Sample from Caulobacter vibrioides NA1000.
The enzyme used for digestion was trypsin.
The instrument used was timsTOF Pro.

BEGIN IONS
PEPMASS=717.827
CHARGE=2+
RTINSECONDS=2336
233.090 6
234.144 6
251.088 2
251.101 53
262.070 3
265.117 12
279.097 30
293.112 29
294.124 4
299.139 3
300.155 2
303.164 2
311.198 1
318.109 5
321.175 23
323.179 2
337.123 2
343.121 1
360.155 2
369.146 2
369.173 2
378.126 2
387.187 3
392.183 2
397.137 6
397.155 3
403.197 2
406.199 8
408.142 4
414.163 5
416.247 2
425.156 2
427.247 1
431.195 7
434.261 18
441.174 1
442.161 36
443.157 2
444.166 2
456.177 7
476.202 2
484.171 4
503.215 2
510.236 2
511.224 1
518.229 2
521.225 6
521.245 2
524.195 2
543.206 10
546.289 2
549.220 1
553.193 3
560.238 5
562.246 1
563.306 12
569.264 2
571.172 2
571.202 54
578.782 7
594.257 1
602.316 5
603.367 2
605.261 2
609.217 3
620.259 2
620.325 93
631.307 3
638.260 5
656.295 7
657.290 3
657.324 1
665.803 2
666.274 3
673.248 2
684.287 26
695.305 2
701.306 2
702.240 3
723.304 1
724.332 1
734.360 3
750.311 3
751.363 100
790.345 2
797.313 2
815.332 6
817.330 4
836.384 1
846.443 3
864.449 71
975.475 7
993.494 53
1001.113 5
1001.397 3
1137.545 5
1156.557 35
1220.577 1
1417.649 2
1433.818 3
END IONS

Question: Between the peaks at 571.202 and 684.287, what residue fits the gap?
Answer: A residue mass of 113.084, that of leucine or isoleucine (L/I), matches the observed gap of 113.085.

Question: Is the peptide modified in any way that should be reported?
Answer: Negative.

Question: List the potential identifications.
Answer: DYYELMGEISSK
Estimated confidence: 0.99

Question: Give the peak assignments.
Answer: 234.144 = y2, 251.101 = a2, 265.117 = internal-YE-CO, 279.097 = b2, 293.112 = internal-YE, 300.155 = internal-GEI, 303.164 = y3-H2O, 318.109 = internal-MGE, 321.175 = y3, 387.187 = internal-GEIS, 406.199 = internal-YEL, 414.163 = a3, 416.247 = y4-H2O, 431.195 = internal-ELMG, 434.261 = y4, 442.161 = b3, 456.177 = internal-YYE, 543.206 = a4, 553.193 = b4-H2O, 563.306 = y5, 569.264 = internal-YYEL, 571.202 = b4, 578.782 = y10^2, 602.316 = y6-H2O, 620.325 = y6, 656.295 = a5, 666.274 = b5-H2O, 684.287 = b5, 751.363 = y7, 797.313 = b6-H2O, 815.332 = b6, 846.443 = y8-H2O, 864.449 = y8, 975.475 = y9-H2O, 993.494 = y9, 1001.397 = b8, 1156.557 = y10